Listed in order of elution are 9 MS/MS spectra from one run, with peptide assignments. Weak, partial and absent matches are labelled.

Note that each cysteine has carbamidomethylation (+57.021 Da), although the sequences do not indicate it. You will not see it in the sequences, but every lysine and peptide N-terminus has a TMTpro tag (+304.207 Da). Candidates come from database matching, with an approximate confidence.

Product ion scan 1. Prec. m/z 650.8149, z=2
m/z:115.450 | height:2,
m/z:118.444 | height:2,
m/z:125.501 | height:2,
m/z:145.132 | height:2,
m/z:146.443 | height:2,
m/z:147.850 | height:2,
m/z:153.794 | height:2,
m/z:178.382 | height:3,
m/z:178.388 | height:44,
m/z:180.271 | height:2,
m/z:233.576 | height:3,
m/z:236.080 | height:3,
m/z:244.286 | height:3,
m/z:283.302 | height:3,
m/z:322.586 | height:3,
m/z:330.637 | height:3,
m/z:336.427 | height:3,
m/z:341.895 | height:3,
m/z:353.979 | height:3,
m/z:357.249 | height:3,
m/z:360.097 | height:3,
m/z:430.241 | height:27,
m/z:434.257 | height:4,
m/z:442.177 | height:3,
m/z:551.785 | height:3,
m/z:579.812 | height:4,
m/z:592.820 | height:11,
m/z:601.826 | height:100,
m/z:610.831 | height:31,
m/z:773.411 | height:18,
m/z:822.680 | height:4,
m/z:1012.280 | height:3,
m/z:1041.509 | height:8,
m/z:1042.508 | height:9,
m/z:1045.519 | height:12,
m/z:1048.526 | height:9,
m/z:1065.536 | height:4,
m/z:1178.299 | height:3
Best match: none found

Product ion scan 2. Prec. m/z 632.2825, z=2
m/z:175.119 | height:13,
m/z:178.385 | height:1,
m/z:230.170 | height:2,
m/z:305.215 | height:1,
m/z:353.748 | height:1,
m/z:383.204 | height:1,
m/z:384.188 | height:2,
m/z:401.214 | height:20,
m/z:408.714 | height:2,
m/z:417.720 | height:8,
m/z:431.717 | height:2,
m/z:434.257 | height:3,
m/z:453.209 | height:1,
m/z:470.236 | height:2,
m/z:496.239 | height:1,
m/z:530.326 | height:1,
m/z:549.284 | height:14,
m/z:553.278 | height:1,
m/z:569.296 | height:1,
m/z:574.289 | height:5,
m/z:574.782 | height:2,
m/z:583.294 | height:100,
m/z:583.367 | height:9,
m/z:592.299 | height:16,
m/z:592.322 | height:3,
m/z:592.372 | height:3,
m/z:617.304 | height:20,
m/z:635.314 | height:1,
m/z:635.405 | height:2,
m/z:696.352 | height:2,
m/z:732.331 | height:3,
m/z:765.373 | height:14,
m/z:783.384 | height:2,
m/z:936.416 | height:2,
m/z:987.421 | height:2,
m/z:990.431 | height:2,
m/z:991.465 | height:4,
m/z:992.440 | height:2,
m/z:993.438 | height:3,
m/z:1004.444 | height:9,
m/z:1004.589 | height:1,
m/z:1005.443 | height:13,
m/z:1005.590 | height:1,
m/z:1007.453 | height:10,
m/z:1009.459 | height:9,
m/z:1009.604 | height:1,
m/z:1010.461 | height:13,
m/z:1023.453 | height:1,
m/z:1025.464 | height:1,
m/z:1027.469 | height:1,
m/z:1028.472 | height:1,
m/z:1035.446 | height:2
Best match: EDFS(+79.97)PER
Match probability: 80%
Ion assignments:
| m/z | ion |
|---|---|
| 583.29 | prec-H3PO4(2+) |
| 617.30 | y5-H3PO4 |
| 401.21 | y3 |
| 765.37 | b4-H3PO4 |
| 549.28 | b2 |
| 175.12 | y1 |
| 991.47 | b6-H3PO4 |
| 732.33 | y6-H3PO4 |
| 434.26 | b1 |
| 384.19 | y3-NH3 |
| 696.35 | b3 |
| 470.24 | y4-H3PO4 |
| 383.20 | y3-H2O |
| 305.22 | whole tag |

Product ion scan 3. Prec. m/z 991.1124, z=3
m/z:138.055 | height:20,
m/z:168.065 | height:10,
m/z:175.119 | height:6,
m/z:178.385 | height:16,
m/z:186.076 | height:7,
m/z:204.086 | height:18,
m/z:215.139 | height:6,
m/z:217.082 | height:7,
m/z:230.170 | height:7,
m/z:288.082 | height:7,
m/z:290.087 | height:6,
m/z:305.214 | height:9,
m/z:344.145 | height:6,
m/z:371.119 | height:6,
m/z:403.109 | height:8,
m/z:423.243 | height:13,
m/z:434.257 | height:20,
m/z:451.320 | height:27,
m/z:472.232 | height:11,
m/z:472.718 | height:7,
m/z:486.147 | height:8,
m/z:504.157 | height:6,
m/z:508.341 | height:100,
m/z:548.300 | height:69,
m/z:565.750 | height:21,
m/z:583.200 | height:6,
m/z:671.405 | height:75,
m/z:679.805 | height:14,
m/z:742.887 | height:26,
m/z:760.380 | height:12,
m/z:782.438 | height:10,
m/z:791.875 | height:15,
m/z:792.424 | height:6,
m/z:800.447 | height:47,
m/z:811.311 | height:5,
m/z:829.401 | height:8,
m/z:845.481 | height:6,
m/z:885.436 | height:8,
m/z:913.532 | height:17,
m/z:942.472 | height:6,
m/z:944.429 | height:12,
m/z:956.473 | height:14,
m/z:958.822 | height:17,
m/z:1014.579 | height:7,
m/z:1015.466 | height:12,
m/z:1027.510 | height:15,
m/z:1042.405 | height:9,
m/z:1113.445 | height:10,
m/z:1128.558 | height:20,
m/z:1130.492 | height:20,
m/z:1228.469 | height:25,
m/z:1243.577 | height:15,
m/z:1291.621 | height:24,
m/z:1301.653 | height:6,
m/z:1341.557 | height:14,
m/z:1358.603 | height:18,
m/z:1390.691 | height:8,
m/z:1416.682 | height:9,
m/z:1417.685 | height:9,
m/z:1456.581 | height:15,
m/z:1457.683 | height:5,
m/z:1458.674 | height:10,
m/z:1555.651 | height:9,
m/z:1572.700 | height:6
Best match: unassigned

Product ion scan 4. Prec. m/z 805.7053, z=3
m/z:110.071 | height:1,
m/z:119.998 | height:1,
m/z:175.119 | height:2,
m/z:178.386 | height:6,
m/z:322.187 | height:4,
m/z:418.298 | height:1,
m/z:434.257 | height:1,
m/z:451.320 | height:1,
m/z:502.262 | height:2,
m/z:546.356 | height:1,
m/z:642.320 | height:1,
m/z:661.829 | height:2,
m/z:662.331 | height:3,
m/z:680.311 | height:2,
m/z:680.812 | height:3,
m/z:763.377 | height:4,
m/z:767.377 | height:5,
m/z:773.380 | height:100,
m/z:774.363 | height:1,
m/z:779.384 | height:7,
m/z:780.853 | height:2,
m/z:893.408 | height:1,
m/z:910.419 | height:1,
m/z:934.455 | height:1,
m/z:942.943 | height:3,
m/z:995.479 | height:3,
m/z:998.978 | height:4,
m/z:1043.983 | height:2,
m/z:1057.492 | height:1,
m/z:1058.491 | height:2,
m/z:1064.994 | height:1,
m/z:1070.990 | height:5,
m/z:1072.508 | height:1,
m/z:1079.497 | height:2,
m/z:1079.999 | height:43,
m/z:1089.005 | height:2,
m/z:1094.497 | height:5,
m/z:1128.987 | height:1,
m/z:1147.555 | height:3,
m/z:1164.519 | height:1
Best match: LQNEDENIFHMAS(+79.97)PTER
Match probability: 95%
Ion assignments:
| m/z | ion |
|---|---|
| 1147.56 | b7 |
| 502.26 | y4 |
| 175.12 | y1 |
| 110.07 | immonium H |
| 642.32 | y6-H3PO4 |
| 910.42 | y8-H3PO4 |
| 546.36 | b2 |
| 418.30 | b1 |
| 1057.49 | y9-H3PO4 |

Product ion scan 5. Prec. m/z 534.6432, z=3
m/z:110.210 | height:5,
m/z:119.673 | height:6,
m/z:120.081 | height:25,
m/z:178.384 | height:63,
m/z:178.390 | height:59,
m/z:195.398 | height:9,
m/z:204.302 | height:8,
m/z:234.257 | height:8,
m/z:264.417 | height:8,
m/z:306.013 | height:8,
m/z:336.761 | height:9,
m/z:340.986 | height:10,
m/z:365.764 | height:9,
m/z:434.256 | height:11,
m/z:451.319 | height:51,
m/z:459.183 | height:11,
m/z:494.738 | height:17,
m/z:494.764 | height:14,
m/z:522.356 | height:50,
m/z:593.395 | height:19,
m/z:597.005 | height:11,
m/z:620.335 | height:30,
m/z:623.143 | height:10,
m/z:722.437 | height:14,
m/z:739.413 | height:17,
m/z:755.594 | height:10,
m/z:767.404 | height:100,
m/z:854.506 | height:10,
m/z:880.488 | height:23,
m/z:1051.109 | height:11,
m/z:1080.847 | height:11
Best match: EWFLEAAK
Match probability: 98%
Ion assignments:
| m/z | ion |
|---|---|
| 767.40 | b3 |
| 451.32 | y1 |
| 522.36 | y2 |
| 620.34 | b2 |
| 120.08 | immonium F |
| 880.49 | b4 |
| 593.40 | y3 |
| 739.41 | a3 |
| 722.44 | y4 |
| 434.26 | b1 |

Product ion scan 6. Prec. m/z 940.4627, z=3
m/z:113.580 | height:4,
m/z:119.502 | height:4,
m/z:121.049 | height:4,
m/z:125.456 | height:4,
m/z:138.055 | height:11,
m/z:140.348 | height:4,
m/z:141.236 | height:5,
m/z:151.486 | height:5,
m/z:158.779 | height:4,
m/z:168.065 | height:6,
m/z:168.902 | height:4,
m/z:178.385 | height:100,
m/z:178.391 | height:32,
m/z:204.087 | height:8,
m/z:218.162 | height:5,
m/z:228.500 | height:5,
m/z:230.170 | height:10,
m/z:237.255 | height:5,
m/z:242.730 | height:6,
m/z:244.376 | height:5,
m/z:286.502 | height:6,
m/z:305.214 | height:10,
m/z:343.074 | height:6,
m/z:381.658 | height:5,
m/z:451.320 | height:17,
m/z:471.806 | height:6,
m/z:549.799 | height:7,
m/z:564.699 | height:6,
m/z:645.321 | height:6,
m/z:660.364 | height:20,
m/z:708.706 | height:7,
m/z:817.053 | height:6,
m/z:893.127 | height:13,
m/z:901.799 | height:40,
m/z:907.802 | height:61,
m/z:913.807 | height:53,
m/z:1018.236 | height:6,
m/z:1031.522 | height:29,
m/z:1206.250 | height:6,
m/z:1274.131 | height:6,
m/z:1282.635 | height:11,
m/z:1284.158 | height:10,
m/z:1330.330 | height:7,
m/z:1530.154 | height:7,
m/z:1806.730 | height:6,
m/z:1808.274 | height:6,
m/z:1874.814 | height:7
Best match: none found

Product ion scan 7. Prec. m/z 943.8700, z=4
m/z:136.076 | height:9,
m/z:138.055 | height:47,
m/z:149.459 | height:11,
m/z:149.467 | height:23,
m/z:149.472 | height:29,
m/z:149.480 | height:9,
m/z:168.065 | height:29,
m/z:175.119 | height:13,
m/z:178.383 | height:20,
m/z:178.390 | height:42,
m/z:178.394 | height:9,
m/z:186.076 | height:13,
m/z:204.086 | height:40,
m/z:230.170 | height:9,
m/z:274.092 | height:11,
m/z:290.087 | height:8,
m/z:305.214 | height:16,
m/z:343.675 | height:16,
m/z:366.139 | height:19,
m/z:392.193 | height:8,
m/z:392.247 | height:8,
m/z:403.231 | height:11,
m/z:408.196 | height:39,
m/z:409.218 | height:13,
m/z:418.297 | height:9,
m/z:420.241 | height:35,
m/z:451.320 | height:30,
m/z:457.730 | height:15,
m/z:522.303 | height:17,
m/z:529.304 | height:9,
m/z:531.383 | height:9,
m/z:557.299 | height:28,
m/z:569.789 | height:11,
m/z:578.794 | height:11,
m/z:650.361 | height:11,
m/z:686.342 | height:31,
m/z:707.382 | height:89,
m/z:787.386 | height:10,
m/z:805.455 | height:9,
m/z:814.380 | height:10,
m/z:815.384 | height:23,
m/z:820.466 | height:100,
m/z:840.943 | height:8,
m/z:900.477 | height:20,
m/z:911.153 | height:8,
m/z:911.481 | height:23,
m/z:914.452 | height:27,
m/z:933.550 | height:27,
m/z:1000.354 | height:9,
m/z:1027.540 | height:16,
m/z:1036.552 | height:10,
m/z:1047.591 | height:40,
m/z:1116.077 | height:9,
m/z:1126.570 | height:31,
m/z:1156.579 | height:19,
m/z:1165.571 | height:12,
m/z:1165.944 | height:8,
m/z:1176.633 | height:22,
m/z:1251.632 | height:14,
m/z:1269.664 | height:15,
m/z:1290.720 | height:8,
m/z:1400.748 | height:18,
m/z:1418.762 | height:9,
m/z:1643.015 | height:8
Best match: none found

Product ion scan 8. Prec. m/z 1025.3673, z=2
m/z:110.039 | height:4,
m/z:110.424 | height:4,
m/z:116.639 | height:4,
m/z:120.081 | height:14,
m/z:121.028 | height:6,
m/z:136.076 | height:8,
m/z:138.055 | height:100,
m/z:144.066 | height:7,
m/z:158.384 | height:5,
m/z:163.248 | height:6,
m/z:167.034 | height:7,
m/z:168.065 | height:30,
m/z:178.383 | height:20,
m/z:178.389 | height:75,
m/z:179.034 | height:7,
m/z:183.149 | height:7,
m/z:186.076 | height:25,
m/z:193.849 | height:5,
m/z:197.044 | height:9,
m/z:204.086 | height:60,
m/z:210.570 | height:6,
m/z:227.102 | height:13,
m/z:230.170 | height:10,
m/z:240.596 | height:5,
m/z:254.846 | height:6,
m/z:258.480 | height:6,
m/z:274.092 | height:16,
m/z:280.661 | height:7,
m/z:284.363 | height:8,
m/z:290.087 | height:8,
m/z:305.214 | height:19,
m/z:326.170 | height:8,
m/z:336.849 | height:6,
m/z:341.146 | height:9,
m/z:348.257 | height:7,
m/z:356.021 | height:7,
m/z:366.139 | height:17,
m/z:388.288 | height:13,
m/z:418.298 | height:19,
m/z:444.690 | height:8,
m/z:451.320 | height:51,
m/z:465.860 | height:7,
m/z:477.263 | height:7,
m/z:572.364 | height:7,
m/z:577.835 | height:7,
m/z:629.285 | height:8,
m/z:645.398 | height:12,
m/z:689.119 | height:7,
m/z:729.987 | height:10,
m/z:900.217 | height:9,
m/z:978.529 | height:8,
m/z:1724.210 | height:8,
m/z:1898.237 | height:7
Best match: unidentified

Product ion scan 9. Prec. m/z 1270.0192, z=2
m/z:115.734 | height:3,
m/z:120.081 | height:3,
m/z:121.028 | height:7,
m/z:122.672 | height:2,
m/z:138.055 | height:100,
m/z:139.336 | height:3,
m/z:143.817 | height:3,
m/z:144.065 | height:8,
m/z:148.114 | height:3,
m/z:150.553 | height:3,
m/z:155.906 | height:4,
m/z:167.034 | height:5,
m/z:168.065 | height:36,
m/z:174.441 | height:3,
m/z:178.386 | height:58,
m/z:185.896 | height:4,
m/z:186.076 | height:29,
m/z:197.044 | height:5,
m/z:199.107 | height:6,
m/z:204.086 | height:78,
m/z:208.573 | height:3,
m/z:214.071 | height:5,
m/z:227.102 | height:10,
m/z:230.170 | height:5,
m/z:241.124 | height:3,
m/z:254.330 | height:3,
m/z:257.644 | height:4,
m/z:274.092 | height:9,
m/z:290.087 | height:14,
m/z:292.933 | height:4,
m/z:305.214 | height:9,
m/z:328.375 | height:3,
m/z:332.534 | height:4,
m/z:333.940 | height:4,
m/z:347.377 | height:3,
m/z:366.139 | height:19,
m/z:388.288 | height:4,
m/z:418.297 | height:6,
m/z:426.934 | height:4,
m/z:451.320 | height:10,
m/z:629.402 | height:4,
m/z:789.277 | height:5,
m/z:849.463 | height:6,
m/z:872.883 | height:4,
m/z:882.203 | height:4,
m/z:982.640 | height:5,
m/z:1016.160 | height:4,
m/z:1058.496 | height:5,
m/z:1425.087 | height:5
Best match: no confident match

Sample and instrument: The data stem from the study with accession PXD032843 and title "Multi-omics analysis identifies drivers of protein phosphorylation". Sample: Mus musculus. Proteolysis was carried out with trypsin. Fragmentation method: HCD.